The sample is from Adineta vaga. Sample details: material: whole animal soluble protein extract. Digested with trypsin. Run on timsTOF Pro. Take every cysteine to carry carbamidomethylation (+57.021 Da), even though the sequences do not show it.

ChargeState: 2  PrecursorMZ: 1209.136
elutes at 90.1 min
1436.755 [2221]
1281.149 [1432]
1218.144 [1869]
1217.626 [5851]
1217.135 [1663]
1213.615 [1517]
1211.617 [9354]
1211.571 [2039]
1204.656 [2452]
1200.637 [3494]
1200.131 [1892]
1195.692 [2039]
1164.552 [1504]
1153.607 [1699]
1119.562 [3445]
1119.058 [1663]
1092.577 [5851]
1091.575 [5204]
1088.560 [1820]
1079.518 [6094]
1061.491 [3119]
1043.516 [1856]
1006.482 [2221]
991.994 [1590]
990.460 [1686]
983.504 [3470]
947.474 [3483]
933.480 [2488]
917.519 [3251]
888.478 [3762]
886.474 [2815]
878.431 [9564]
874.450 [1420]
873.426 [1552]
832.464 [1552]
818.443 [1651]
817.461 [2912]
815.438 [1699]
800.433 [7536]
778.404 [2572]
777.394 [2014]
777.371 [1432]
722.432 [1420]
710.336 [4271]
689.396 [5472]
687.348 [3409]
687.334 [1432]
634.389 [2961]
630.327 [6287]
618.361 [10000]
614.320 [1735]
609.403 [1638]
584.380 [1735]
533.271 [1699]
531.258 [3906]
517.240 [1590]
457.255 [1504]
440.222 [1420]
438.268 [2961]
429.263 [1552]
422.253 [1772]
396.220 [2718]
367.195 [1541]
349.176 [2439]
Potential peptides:
#1 LQTGMVGINEGLISSVEAPFGGIK - 99%
Molecular formula: C107H177N27O34S | Explained intensity: 34% | Bond coverage: 12 of 23 | Residues whose order the peaks leave open: L1-Q2, T3-M5, N9-E10, G11-L12, P19-K24
Marked peaks:
1436.755 [2221] [?]
1281.149 [1432] [?]
1218.144 [1869] [?]
1217.626 [5851] [?]
1217.135 [1663] [?]
1213.615 [1517] [b12]
1211.617 [9354] [?]
1211.571 [2039] [?]
1204.656 [2452] [y12]
1200.637 [3494] [parent-NH3++]
1200.131 [1892] [parent-H2O++]
1195.692 [2039] [?]
1164.552 [1504] [?]
1153.607 [1699] [?]
1119.562 [3445] [?]
1119.058 [1663] [?]
1092.577 [5851] [y11 isotope]
1091.575 [5204] [y11]
1088.560 [1820] [y22++]
1079.518 [6094] [?]
1061.491 [3119] [?]
1043.516 [1856] [b10]
1006.482 [2221] [?]
991.994 [1590] [?]
990.460 [1686] [?]
983.504 [3470] [?]
947.474 [3483] [?]
933.480 [2488] [?]
917.519 [3251] [y9]
888.478 [3762] [?]
886.474 [2815] [?]
878.431 [9564] [?]
874.450 [1420] [?]
873.426 [1552] [?]
832.464 [1552] [?]
818.443 [1651] [y8]
817.461 [2912] [?]
815.438 [1699] [?]
800.433 [7536] [b8]
778.404 [2572] [?]
777.394 [2014] [?]
777.371 [1432] [?]
722.432 [1420] [?]
710.336 [4271] [?]
689.396 [5472] [y7]
687.348 [3409] [b7]
687.334 [1432] [?]
634.389 [2961] [?]
630.327 [6287] [b6]
618.361 [10000] [y6]
614.320 [1735] [?]
609.403 [1638] [?]
584.380 [1735] [?]
533.271 [1699] [?]
531.258 [3906] [b5]
517.240 [1590] [?]
457.255 [1504] [?]
440.222 [1420] [?]
438.268 [2961] [?]
429.263 [1552] [?]
422.253 [1772] [?]
396.220 [2718] [?]
367.195 [1541] [?]
349.176 [2439] [?]